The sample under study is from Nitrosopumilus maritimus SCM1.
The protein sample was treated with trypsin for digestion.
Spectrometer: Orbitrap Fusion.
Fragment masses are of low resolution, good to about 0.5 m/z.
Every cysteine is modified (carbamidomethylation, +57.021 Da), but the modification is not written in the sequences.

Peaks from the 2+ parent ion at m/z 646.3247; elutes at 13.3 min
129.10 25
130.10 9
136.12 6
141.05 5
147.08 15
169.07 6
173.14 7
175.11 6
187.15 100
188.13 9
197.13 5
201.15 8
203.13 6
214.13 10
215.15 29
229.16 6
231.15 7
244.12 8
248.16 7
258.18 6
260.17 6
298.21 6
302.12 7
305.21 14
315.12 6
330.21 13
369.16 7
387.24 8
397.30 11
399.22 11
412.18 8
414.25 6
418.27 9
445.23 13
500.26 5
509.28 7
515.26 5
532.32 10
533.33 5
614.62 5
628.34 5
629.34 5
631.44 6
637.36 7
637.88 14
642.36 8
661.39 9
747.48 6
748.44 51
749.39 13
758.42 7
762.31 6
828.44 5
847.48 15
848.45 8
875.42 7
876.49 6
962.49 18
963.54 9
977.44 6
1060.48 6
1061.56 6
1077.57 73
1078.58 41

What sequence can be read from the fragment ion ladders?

The neutral mass calculated from the precursor m/z 646.3247 and charge 2+ is 1290.635 Da.

y ions, from the C-terminus, starting at water plus a proton (19.018):
y1 147.08: +128.06 = K/Q
y2 248.16: +101.08 = T
y3 305.21: +57.05 = G
y4 418.27: +113.06 = L/I
y5 532.32: +114.05 = N
y6 661.39: +129.07 = E
y7 748.44: +87.05 = S
y8 847.48: +99.04 = V
y9 962.49: +115.01 = D
y10 1077.57: +115.08 = D
Mass difference, last y ion to MH+: 214.07 = a gap consistent with D + V, or L/I + T

The b ladder begins at 1.007 (a proton) and is read from the N-terminus:
b2 215.15: +214.14 = a gap consistent with D + V, or L/I + T
b3 330.21: +115.06 = D
b4 445.23: +115.02 = D
b 631.44: +186.21 = a gap consistent with W, or A + D, or E + G, or S + V

What the steps support is (214.14 Da)DDVSENLGT(K/Q); they leave the rest open. Each L may be isoleucine.

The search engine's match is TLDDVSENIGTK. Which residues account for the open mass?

214.14 Da is TL, whose residues add up to 214.132.
Peptide mass: 1290.630 Da (calculated).

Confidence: confident
Matched peaks:
y1	147.08
y2	248.16
y3	305.21
y4	418.27
y5	532.32
y6	661.39
y7	748.44
y8	847.48
y9	962.49
y10	1077.57
b2	215.15
b3	330.21
b4	445.23
b6	631.44
y1-H2O	129.10
y2-NH3	231.15
y5-NH3	515.26
y10-NH3	1060.48
b2-H2O	197.13
a2	187.15
a3	302.12
precursor-H2O++	637.36
y7 isotope	749.39
y8 isotope	848.45
y9 isotope	963.54
y10 isotope	1078.58